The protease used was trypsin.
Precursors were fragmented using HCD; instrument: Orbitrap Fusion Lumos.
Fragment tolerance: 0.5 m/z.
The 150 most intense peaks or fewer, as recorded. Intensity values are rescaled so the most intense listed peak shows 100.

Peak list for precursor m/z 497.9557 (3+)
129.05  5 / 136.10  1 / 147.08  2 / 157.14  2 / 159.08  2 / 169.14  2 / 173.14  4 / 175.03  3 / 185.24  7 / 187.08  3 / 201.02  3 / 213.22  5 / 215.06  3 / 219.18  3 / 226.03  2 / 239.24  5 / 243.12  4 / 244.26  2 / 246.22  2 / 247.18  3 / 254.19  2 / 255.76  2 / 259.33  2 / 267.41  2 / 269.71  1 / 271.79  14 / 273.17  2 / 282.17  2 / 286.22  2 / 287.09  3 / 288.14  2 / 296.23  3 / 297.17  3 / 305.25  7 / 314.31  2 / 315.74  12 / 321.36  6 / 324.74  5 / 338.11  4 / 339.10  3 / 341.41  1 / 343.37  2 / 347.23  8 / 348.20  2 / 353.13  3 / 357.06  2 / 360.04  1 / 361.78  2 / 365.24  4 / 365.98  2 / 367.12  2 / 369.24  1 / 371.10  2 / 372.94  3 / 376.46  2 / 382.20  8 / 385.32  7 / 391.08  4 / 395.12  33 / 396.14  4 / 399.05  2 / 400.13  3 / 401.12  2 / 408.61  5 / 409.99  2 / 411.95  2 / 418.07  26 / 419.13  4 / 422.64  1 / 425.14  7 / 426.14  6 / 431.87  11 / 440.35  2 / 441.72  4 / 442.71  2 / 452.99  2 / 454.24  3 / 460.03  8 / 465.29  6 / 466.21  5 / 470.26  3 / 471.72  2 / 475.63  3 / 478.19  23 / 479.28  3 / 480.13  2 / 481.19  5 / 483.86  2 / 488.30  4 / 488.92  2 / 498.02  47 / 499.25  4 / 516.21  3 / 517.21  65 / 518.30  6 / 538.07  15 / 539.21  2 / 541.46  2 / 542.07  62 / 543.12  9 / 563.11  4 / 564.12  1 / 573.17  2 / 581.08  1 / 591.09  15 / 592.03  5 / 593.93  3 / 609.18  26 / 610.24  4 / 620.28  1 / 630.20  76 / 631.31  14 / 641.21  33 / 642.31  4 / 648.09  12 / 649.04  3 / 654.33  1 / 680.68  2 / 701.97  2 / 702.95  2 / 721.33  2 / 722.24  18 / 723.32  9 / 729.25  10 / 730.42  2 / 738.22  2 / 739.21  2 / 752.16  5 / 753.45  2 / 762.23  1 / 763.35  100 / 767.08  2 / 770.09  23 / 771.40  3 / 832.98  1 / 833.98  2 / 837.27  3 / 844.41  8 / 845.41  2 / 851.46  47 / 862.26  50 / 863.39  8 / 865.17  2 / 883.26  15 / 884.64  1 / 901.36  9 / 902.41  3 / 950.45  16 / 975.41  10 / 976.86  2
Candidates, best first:
* RYASIGDVIVATVK [0.99]
Modifications: none | Molecular formula: C67H114N18O20 | Monoisotopic mass: 1490.8457 Da | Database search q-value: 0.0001 | Order not shown by the fragments: R1-A3, T12-V13
Fragment assignments:
- 147.08: y1
- 315.74: y6^2+ or b6-H2O^2+
- 347.23: y3
- 382.20: b7^2+
- 391.08: b3
- 418.07: y4
- 419.13: y4 iso1
- 431.87: b8^2+
- 478.19: b4
- 479.28: b4 iso1
- 517.21: y5
- 518.30: y5 iso1
- 538.07: b10^2+
- 591.09: b5
- 592.03: b5 iso1
- 630.20: y6
- 631.31: y6 iso1
- 648.09: b6
- 649.04: b6 iso1
- 729.25: y7
- 730.42: y7 iso1
- 763.35: b7
- 844.41: y8
- 845.41: y8 iso1
- 862.26: b8
- 863.39: b8 iso1
- 901.36: y9
- 902.41: y9 iso1
- 975.41: b9